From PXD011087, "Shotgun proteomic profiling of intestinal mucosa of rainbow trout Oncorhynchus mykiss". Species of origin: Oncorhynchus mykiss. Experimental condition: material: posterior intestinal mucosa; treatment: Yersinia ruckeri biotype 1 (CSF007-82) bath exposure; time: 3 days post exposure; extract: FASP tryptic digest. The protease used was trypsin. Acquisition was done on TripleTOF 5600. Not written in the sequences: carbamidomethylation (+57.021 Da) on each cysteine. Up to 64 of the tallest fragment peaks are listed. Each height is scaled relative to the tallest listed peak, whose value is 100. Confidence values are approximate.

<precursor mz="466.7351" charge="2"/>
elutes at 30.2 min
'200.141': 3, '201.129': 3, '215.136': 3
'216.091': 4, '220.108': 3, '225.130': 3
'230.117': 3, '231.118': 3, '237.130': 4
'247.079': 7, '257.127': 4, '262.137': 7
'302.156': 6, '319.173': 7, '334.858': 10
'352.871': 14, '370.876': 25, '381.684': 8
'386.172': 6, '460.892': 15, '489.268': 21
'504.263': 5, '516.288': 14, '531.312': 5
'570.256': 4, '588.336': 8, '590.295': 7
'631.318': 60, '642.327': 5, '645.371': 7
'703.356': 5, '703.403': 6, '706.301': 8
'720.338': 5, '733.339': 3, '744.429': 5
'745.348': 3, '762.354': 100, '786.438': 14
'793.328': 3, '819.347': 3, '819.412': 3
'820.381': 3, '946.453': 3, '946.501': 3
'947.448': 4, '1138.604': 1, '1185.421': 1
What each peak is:
231.118	int VM
302.156	b3
381.684	y6^2
386.172	y3-NH3
516.288	y4
631.318	y5
762.354	y6
Top candidate: AVMDLNNR 80%
Observed mass: 931.456 Da